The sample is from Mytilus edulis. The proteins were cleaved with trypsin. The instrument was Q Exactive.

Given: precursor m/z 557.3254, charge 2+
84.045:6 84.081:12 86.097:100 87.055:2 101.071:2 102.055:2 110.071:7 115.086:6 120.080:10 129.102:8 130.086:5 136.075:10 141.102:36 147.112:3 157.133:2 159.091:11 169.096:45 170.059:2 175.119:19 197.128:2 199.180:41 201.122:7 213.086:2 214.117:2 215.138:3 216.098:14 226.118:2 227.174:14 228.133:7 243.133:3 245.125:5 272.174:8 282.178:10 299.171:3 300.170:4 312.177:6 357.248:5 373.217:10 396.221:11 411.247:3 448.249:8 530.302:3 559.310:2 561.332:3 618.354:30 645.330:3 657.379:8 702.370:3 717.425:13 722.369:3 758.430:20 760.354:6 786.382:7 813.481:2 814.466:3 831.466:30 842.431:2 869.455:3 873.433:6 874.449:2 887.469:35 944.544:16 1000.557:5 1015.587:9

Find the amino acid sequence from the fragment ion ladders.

The precursor ion at m/z 557.3254 carries charge 2+, so its neutral mass is 1112.636 Da.

Series: y; read from: C-terminus; start: water plus a proton (19.018):
y1 175.119: +156.101 = R
y2 312.177: +137.058 = H
y3 411.247: +99.070 = V
y5 657.379: +246.132 = possibly F + V
y6 758.430: +101.051 = T
y7 887.469: +129.039 = E
y8 1000.557: +113.088 = L/I
Subtract the last y ion from the whole peptide (MH+): 113.09 = L/I

So far the sequence reads LLET[246.132 Da]VHR, with masses in place of the unread parts. Any L could be I.

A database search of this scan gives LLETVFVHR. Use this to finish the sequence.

246.132 Da is VF, whose residues add up to 246.137.
Whole peptide: calculated 1112.634 Da, measured 1112.636.

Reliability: 98%
Fragment assignments:
84.045  E-H2O immonium
86.097  L/I immonium
102.055  E immonium
110.071  H immonium
120.080  F immonium
175.119  y1
199.180  a2
201.122  int(TV)
215.138  int(LE-CO)
227.174  b2
243.133  int(LE)
312.177  y2
411.247  y3
657.379  y5
758.430  y6
869.455  y7-H2O
887.469  y7
1000.557  y8
Likely also present: PAINVGLSVSR/2 at m/z 556.82, with b2 169.096, b3 282.178, b4 396.221, y4 448.249, y5 561.332, y6 618.354, y7 717.425, y8 831.466, y9 944.544, y10 1015.587